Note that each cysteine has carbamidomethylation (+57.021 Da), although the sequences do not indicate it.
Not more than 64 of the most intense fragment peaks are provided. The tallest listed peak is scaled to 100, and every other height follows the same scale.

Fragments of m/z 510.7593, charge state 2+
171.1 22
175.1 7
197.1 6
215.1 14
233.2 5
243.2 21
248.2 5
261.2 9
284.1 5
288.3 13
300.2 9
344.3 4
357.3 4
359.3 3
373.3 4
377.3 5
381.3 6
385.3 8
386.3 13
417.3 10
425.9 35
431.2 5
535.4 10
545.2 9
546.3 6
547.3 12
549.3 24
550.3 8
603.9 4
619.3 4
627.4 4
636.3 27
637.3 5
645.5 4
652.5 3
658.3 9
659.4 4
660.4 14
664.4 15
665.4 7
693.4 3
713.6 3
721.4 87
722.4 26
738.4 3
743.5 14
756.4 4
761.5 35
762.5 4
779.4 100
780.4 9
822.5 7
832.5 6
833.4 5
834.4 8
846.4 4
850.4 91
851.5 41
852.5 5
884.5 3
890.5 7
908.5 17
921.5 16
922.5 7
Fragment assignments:
171.1	b2
175.1	y1
288.3	y2
300.2	b3
357.3	b4
385.3	y3-NH3
425.9	y7²⁺
549.3	y4
550.3	y4 M+1
619.3	b6
664.4	y5
665.4	y5 M+1
721.4	y6
722.4	y6 M+1
832.5	y7-H2O
846.4	b8
850.4	y7
851.5	y7 M+1
921.5	y8
922.5	y8 M+1
Candidate peptides:
1. VAEGDFNIR (secure, 99%)
Modifications: none
Calculated monoisotopic mass: 1019.5036 Da
Precursor error: +0.4 ppm
Matched intensity: 49%
Backbone bonds with an ion: 8 of 8
Neutral mass: 1019.504 Da

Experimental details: Experimental condition: organism: Bdellovibrio bacteriovorus; material: cells; extract: sucrose gradient top fraction (soluble cytosolic proteins); method: LTQ Orbitrap Velos, CID, 120 min stepped gradient. The digesting enzyme was trypsin. Precursor fragmentation: CID. Fragments were measured at unit resolution, so match them within 0.5 m/z.